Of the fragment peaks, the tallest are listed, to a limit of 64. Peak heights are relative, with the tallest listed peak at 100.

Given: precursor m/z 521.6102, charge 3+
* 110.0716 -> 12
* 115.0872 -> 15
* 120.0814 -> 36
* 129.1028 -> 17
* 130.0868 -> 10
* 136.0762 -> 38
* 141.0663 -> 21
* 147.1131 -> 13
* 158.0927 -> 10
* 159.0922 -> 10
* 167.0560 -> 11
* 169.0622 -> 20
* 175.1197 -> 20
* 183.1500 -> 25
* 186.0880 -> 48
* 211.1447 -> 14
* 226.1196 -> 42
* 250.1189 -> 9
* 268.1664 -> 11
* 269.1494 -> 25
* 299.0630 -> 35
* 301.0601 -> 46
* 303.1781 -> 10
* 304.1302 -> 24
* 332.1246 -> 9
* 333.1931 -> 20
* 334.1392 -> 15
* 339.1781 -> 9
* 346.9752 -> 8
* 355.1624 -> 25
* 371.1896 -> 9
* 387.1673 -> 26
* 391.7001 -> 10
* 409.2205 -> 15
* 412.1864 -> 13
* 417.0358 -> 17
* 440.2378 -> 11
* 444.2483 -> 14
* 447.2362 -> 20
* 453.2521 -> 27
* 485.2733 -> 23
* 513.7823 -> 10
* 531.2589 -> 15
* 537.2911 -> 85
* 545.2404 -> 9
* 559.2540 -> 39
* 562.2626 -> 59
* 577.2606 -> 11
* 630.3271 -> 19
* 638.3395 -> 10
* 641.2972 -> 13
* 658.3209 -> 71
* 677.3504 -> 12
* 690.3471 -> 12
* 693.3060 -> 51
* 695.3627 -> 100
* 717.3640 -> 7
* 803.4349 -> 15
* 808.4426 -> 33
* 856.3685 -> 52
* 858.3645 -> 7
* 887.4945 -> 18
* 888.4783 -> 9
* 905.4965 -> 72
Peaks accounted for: 695.3627 (y6), 537.2911 (y4), 905.4965 (y8), 658.3209 (b6), 226.1196 (b2), 559.2540 (b5), 120.0814 (imm. F), 808.4426 (y7), 453.2521 (y8^2+), 355.1624 (b3), 183.1500 (PL-CO internal), 269.1494 (y4^2+), 175.1197 (y1), 630.3271 (a6), 887.4945 (y8-H2O), 334.1392 (EGF internal), 531.2589 (a5), 444.2483 (y8-H2O^2+), 211.1447 (PL internal), 641.2972 (b6-NH3), 412.1864 (b4), 110.0716 (imm. H), 677.3504 (y6-H2O), 268.1664 (PLG internal), 440.2378 (y3), 303.1781 (y2), 158.0927 (y1-NH3), 638.3395 (y5), 888.4783 (y8-NH3), 339.1781 (y6-H2O^2+)
Best candidate: PQEGFVPLGTPHQR - 0.99
PTMs: none
Formula: C70H107N21O20
Calculated mass: 1561.8001 Da
Mass error: +5.5 ppm
Explained intensity: 54%
Bond coverage: 12 of 13
Protein: Stabilizer of axonemal microtubules 5 (SAXO5, Q8NA69)
Protein positions: 470-483
Taxon: Homo sapiens
Measured neutral mass: 1561.809 Da

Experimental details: The sample was sourced from Homo sapiens. The experiment used HCD for fragmentation.